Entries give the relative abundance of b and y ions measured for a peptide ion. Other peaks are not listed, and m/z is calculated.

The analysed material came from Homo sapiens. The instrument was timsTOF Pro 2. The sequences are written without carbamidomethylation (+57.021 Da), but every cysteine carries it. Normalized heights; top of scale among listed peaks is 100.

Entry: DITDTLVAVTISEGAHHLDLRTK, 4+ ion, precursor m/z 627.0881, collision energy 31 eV
441.761 76 y7++
510.291 84 y8++
517.346 82 y4+
638.841 41 y11++
682.357 69 y12++
738.900 85 y13++
745.457 46 y6+
789.423 49 y14++
829.430 21 b8+
838.958 66 y15++
874.476 100 y16++
924.010 81 y17++
928.499 69 b9+
937.486 45 b18++
980.552 96 y18++
1031.076 96 y19++

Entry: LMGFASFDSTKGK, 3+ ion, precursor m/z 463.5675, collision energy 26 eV
391.706 83 y7++
433.277 71 y4+
435.222 79 y8++
520.309 47 y5+
572.785 86 y11++
635.336 73 y6+
638.306 49 y12++
782.404 100 y7+
869.436 29 y8+
940.473 53 y9+
1144.563 15 y11+

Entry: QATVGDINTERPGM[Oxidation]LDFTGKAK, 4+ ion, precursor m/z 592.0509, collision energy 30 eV
301.151 44 b3+
326.195 38 y6++
400.219 42 b4+
403.266 45 y4+
504.314 61 y5+
572.267 36 b6+
590.805 27 y11++
593.297 64 b11++
651.382 100 y6+
668.856 44 y12++
685.352 5 b7+
733.377 43 y13++
766.409 26 y7+
783.901 54 y14++
799.394 44 b8+
840.922 99 y15++
857.907 37 b16++
879.493 49 y8+
897.464 50 y16++
900.442 4 b9+
954.978 53 y17++
983.489 38 y18++
1033.023 21 y19++
1074.523 39 b20++
1180.603 21 y11+

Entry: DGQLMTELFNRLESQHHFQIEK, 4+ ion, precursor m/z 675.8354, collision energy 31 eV
301.114 61 b3+
389.239 70 y3+
414.198 75 b4+
469.746 78 y7++
545.239 58 b5+
641.812 87 y10++
801.425 54 y6+
888.413 71 b8+
906.961 87 y14++
950.455 60 b16++
963.503 100 y15++
1028.024 51 y16++
1066.543 7 y8+
1078.548 63 y17++

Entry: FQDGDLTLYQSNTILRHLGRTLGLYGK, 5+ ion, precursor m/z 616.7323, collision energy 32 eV
204.134 21 y2+
276.134 23 b2+
367.198 22 y3+
391.161 10 b3+
448.183 19 b4+
454.272 22 y8++
482.782 15 y9++
537.303 25 y5+
539.324 26 y10++
563.210 41 b5+
607.854 22 y11++
650.387 13 y6+
676.294 34 b6+
685.904 18 y12++
742.446 29 y13++
751.435 18 y7+
777.341 29 b7+
798.988 17 y14++
849.512 34 y15++
890.425 29 b8+
906.534 16 y16++
907.536 41 y8+
933.473 16 b16++
950.050 100 y17++
964.557 14 y9+
1014.079 49 y18++
1053.489 2 b9+
1077.641 14 y10+
1095.611 14 y19++
1152.153 10 y20++
1214.700 10 y11+